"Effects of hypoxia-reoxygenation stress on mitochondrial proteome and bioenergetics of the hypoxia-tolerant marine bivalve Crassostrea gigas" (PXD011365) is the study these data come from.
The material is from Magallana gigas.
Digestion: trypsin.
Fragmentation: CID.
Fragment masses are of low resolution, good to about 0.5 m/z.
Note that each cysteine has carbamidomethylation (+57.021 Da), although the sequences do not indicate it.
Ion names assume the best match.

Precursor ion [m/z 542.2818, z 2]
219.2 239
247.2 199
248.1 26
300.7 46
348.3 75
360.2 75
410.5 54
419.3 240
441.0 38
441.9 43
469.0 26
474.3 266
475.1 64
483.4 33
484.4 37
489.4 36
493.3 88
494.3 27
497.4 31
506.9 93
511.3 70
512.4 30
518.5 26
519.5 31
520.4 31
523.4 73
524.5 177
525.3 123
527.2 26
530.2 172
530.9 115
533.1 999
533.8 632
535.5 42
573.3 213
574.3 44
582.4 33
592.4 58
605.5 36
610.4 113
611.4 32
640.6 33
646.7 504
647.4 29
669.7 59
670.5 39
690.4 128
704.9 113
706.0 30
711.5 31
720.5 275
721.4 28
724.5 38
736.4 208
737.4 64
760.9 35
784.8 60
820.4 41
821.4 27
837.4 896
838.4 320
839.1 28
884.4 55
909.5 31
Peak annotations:
360.2 y3 +GQR
474.3 y4 +N
573.3 y5 +V
736.4 y6 +Y
837.4 y7 +T
419.3 y7++
247.2 b2 +FV
348.3 b3 +T
511.3 b4 +Y
610.4 b5 +V
724.5 b6 +N
909.5 b8 +GQ
820.4 y7-NH3
493.3 b4-H2O
592.4 b5-H2O
219.2 a2
582.4 a5
533.1 parent-H2O++
475.1 y4 isotope
494.3 b4-H2O isotope
512.4 b4 isotope
574.3 y5 isotope
611.4 b5 isotope
737.4 y6 isotope
821.4 y7-NH3 isotope
838.4 y7 isotope
Call: FVTYVNGQR
Estimated probability: 0.99
Error: -1.7 ppm | Matched intensity: 57% | Bonds covered: 6 of 8 | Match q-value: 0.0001 | Order not fixed by the main ion series: F1-V2, G7-Q8